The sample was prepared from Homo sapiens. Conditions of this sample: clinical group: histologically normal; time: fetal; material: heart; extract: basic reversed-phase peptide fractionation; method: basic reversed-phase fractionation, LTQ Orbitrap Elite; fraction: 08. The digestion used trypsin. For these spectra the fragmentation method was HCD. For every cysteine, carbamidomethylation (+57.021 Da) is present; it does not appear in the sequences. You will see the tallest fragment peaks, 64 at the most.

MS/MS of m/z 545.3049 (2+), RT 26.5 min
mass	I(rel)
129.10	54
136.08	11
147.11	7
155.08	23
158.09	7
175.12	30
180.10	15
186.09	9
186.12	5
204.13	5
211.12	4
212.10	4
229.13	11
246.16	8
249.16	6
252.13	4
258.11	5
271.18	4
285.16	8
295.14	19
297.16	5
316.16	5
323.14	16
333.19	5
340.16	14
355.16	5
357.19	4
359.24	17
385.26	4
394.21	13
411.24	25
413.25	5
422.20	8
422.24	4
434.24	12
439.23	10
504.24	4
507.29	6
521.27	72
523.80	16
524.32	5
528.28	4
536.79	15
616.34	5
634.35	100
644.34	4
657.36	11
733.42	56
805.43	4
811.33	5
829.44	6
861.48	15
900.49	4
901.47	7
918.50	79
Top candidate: [Carbamyl]-KGQVLSTSAR (confidence 0.99)
Molecular formula: C44H80N16O16
Share of listed intensity explained: 61%
Protein: Titin (TTN, Q8WZ42)
Position in protein: 33524-33533
Organism: Homo sapiens
Neutral mass: 1088.595 Da
Order not shown by the fragments: none
Labelled peaks:
175.12	y1
246.16	y2
333.19	y3
434.24	y4
521.27	y5
634.35	y6
733.42	y7
861.48	y8
918.50	y9
229.13	b2
357.19	b3
158.09	y1-NH3
316.16	y3-NH3
504.24	y5-NH3
252.13	y5-H2O++
616.34	y6-H2O
422.24	y8-H2O++
900.49	y9-H2O
901.47	y9-NH3
211.12	b2-H2O
212.10	b2-NH3
340.16	b3-NH3
439.23	b4-NH3
536.79	precursor-NH3++
186.09	internal-GQ
285.16	internal-GQV